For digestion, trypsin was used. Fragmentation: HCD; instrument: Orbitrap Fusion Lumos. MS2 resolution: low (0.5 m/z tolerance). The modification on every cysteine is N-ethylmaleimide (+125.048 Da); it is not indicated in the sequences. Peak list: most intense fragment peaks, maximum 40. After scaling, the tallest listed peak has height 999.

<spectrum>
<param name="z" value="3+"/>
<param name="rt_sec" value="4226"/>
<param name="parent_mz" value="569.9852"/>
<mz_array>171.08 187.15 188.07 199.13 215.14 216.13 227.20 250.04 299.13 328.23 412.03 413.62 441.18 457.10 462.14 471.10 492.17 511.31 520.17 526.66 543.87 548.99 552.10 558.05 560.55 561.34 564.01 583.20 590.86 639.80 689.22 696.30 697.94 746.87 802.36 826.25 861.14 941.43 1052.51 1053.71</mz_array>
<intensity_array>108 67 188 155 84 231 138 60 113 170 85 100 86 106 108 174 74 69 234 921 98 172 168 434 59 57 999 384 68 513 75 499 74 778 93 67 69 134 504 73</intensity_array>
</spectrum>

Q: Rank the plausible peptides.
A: NTTIIIPEHNIPAFK - very high, 99%

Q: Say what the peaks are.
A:
188.07	a2
199.13	b2-NH3
216.13	b2
299.13	b3-H2O
413.62	y7++
462.14	y4
526.66	y9++
564.01	precursor-H2O+++
583.20	y10++
639.80	y11++
689.22	y6
696.30	y12++
746.87	y13++
826.25	y7
1052.51	y9